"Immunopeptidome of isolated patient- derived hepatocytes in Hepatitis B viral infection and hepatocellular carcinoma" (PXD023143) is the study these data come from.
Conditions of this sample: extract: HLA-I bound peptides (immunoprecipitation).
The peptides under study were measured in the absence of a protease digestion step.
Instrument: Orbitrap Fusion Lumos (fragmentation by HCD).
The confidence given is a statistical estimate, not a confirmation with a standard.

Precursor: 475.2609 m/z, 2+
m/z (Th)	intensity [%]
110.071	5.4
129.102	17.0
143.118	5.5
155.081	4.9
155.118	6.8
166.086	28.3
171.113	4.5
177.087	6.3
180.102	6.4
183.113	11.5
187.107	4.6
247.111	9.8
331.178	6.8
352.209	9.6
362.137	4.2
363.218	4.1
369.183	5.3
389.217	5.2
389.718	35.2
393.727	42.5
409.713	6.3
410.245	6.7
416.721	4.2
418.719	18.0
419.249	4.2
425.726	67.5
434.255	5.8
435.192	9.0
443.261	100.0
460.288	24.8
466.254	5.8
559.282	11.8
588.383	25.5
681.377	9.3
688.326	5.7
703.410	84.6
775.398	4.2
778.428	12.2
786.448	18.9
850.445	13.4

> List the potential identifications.
VM[Oxidation]DKTRAL [confident]

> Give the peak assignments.
183.113 = b2-CH4SO | 247.111 = b2 | 352.209 = y6 2+ | 362.137 = b3 | 393.727 = y7-CH4SO 2+ | 409.713 = b7 2+ | 416.721 = y7-H2O 2+ | 425.726 = y7 2+ | 443.261 = y4-NH3 | 460.288 = y4 | 466.254 = precursor-H2O 2+ | 588.383 = y5 | 703.410 = y6 | 786.448 = y7-CH4SO | 850.445 = y7

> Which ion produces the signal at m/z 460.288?
m/z 460.288, ion y4, the last 4 residues (TRAL), charge 1+.